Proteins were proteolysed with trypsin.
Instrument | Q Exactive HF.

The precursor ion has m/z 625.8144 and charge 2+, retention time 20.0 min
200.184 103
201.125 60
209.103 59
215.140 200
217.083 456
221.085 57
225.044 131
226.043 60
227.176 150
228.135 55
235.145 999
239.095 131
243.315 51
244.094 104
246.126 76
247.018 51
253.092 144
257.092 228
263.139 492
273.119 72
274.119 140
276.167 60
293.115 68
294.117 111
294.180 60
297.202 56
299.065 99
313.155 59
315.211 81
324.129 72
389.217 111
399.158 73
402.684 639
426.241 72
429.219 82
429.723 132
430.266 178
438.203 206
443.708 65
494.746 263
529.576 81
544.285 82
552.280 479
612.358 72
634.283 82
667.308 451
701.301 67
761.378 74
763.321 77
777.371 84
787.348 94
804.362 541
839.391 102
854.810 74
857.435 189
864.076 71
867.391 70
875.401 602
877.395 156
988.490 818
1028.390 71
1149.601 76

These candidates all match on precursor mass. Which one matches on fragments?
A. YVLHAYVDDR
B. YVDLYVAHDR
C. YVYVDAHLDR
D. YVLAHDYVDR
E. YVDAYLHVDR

D, which is YVLAHDYVDR. Count of matched b and y ions: 7 for A, 4 for B, 4 for C, 11 for D and 5 for E.

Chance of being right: 99%
Interpreted peaks: 389.217: y3, 552.280: y4, 667.308: y5, 804.362: y6, 402.684: y6^2, 875.401: y7, 438.203: y7^2, 988.490: y8, 494.746: y8^2, 544.285: y9^2, 263.139: b2, 273.119: y2-NH3, 787.348: y6-NH3, 235.145: a2, 209.103: internal AH, 253.092: internal HD, 324.129: internal AHD